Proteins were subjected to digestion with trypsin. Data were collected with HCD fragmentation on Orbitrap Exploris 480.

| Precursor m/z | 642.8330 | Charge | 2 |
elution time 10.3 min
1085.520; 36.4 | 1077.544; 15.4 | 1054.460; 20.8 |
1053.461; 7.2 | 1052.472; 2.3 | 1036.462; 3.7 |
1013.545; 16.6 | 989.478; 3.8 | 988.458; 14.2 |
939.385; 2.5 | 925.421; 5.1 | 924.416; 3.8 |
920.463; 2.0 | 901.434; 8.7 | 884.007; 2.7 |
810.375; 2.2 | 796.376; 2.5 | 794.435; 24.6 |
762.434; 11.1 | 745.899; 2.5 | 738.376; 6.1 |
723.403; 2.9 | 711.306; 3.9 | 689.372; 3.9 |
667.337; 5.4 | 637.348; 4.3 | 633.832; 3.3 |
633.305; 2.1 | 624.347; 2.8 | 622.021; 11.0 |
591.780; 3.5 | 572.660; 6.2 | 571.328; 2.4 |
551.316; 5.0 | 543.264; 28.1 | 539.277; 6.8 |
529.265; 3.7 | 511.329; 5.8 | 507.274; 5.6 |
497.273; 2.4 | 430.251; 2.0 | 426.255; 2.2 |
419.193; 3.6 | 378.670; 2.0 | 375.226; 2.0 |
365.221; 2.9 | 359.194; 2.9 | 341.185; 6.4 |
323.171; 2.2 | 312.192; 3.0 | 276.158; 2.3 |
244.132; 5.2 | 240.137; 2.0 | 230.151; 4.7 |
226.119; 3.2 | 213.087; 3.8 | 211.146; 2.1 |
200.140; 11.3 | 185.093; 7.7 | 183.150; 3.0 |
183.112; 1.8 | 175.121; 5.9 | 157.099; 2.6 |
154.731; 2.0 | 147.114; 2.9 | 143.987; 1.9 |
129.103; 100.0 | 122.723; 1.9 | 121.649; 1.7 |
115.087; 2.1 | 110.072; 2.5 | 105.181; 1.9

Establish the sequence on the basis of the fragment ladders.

With m/z 642.8330 and charge 2+, the precursor has a neutral mass of 1283.651 Da.

The y ions, taken from the C-terminus, build up from water plus a proton (19.018):
y1 147.114: +128.096 = K
y2 276.158: +129.044 = E
y3 375.226: +99.068 = V
y5 667.337: +292.111 = a mass that would fit E + Y
y6 738.376: +71.039 = A
y7 901.434: +163.058 = Y
y8 988.458: +87.024 = S
y9 1085.520: +97.062 = P
Subtracting the last y ion from MH+: 199.14 = a mass that would fit A + K

From these steps alone: {199.14}PSYA{292.111}VEK.

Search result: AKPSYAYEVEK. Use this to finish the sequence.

Gap 199.14 -> AK (199.132)
Gap 292.111 -> YE (292.106)
Total: 1283.640 Da calculated, 1283.651 Da from the precursor.

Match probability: 99%
Peak identities: y1 147.11, y2 276.16, y3 375.23, y5 667.34, y6 738.38, y7 901.43, y8 988.46, y9 1085.52, y9^2+ 543.26, b2 200.14, y1-18 129.10, b2-17 183.11, p-18^2+ 633.83, int(PSYA) 419.19, int(PSYAYE) 711.31